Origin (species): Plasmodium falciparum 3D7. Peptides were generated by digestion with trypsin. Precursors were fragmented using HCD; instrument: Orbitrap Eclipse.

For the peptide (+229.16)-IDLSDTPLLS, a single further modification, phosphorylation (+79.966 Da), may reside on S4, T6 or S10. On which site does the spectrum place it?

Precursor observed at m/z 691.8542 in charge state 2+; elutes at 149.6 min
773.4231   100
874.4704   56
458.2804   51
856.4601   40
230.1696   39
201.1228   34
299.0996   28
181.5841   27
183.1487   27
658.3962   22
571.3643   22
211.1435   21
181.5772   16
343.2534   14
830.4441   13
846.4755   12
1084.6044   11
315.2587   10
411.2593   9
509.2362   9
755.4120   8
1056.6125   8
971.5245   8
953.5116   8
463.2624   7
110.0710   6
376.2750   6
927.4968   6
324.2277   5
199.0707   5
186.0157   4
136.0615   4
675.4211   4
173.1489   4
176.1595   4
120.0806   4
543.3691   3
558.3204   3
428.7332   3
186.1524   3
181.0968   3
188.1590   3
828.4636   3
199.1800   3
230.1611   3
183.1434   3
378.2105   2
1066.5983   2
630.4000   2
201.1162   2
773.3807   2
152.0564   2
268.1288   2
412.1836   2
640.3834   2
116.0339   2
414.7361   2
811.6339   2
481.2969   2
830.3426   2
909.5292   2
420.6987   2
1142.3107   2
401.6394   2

With the modification at S10, the peptide reads (+229.16)-IDLSDTPLLS(+79.97). Placement on S10 fits y2 at 299.0996, b6 at 874.4704 and b8 at 1084.6044; placement on T6 does not. Ion evidence (y2 at 299.0996, b5 at 773.4231 and b6 at 874.4704) fits S10, not S4.

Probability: 99%
Marked peaks: 183.1487 internal PL-CO, 186.0157 y1, 201.1228 y2-H3PO4, 211.1435 internal PL, 230.1696 whole tag, 299.0996 y2, 315.2587 a1, 324.2277 internal PLL, 343.2534 b1, 411.2593 y4-H3PO4, 412.1836 y3, 458.2804 b2, 509.2362 y4, 543.3691 a3, 571.3643 b3, 630.4000 a4, 640.3834 b4-H2O, 658.3962 b4, 755.4120 b5-H2O, 773.4231 b5, 846.4755 a6, 856.4601 b6-H2O, 874.4704 b6, 953.5116 b7-H2O, 971.5245 b7, 1056.6125 a8, 1066.5983 b8-H2O, 1084.6044 b8